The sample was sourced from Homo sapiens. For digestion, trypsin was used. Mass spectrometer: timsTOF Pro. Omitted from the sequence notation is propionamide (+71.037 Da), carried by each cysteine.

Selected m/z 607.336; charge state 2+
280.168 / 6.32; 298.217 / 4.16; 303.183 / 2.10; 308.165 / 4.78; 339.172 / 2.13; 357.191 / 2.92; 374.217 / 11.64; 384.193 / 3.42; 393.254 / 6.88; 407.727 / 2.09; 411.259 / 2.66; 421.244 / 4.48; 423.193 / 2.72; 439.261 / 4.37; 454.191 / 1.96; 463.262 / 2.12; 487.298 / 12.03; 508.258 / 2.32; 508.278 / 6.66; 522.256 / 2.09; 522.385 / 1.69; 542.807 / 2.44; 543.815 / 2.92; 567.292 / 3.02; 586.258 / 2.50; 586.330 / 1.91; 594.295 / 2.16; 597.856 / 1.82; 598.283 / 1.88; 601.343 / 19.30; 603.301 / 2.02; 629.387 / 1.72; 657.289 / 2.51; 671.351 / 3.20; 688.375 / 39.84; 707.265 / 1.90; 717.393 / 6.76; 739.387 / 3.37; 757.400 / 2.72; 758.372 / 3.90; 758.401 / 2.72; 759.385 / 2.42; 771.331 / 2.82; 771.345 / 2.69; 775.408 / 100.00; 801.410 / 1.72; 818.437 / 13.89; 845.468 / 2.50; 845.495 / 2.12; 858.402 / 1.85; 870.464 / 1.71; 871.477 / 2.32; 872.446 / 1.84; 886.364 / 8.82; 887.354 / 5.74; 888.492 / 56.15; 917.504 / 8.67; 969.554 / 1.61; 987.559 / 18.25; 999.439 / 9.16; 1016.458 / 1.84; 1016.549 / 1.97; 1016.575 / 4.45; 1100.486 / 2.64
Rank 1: EPVLSSNLAQR [secure]
Chemical formula: C51H88N16O18 | Calculated mass: 1212.6463 Da | Explained intensity: 66% | Backbone bonds with an ion: 9 of 10 | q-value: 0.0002 | Organism: Homo sapiens | Precursor neutral mass: 1212.657 Da
Explained peaks: 303.183 y2; 308.165 b3-18; 357.191 y3-17; 374.217 y3; 411.259 a4; 421.244 b4-18; 439.261 b4; 487.298 y4; 508.278 b5-18; 542.807 y10(2+); 601.343 y5; 671.351 y6-17; 688.375 y6; 757.400 y7-18; 758.372 y7-17; 775.408 y7; 871.477 y8-17; 888.492 y8; 969.554 y9-18; 987.559 y9